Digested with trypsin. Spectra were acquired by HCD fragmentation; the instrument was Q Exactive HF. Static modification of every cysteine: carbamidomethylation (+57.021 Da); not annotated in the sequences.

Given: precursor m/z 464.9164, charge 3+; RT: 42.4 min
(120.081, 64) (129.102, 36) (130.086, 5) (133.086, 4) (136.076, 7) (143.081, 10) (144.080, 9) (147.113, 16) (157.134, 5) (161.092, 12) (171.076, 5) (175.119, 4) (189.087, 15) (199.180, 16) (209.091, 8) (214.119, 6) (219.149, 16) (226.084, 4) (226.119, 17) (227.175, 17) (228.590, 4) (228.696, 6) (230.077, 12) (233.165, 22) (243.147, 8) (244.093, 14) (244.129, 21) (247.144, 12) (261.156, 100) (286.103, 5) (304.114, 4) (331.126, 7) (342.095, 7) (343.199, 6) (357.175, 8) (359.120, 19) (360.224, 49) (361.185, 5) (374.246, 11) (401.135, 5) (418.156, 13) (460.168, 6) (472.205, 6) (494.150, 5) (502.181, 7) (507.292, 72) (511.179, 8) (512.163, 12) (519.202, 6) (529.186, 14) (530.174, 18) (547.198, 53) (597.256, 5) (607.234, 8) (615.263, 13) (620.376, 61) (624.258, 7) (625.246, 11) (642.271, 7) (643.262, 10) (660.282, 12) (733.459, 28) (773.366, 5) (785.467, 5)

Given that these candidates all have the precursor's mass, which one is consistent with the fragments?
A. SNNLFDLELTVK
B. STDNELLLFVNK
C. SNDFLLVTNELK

Pick B, STDNELLLFVNK. Matched b and y ions by option: 1 for A, 12 for B and 1 for C.

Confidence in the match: 0.99
Fragment assignments:
261.156: y2
507.292: y4
120.081: imm(F)
620.376: y5
547.198: b5
360.224: y3
129.102: y1-H2O
733.459: y6
244.129: y2-NH3
359.120: int(DNE)
530.174: b5-NH3
227.175: int(LL)
147.113: y1
199.180: int(LL-CO)
219.149: int(FV-CO)
189.087: b2
244.093: int(NE)
529.186: b5-H2O
418.156: b4
660.282: b6
161.092: a2
247.144: int(FV)
230.077: int(DN)
374.246: int(LLF)
643.262: b6-NH3
357.175: int(NEL)
243.147: y2-H2O
642.271: b6-H2O
331.126: int(TDN)
519.202: a5
214.119: int(VN)
472.205: int(DNEL)
460.168: int(TDNE)
343.199: y3-NH3
171.076: b2-H2O
361.185: int(FVN)
286.103: b3-H2O
130.086: y1-NH3
773.366: b7
226.084: int(NE-H2O)
304.114: b3